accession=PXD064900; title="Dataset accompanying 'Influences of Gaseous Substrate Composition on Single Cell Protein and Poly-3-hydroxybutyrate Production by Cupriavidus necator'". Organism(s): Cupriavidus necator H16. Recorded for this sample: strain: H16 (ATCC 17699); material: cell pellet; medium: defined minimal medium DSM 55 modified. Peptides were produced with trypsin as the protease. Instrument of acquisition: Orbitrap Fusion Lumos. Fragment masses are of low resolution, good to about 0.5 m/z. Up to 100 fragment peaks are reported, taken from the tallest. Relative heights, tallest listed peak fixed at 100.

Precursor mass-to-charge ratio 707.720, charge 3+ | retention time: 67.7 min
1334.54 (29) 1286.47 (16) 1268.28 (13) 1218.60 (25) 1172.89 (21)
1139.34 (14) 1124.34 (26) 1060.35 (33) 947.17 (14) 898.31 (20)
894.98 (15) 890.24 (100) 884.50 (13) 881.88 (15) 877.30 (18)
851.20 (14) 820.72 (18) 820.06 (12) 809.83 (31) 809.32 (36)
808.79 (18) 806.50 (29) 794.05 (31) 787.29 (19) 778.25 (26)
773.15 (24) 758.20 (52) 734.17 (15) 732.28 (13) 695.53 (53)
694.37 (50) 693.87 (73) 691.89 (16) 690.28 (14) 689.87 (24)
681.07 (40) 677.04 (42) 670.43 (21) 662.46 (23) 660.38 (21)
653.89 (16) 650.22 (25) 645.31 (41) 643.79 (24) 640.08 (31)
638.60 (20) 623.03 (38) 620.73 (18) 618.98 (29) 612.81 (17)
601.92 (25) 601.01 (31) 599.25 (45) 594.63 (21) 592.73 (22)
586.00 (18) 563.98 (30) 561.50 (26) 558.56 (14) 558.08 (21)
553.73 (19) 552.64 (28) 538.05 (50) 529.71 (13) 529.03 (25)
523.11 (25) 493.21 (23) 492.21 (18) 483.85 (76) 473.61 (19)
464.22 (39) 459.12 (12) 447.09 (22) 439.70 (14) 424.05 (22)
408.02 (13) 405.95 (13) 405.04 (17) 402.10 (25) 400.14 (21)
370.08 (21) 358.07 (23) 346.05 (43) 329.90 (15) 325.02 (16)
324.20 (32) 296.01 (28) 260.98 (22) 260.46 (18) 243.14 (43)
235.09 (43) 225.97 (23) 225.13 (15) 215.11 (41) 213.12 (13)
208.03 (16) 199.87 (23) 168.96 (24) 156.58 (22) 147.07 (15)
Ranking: {"EIVYTEPAVKGDTSSGKVLK": "99%"}
Cleavages seen: 9 of 19
Organism: Cupriavidus necator
Order not shown by the fragments: E1-I2, V9-G11, D12-L19
Peak assignments: 890.24 y17²⁺; 693.87 y14²⁺; 758.20 y15²⁺; 243.14 b2; 215.11 a2; 645.31 y13²⁺; 809.32 y16²⁺; 324.20 b3-H2O; 1218.60 y12; 594.63 b11²⁺; 147.07 y1; 225.13 b2-H2O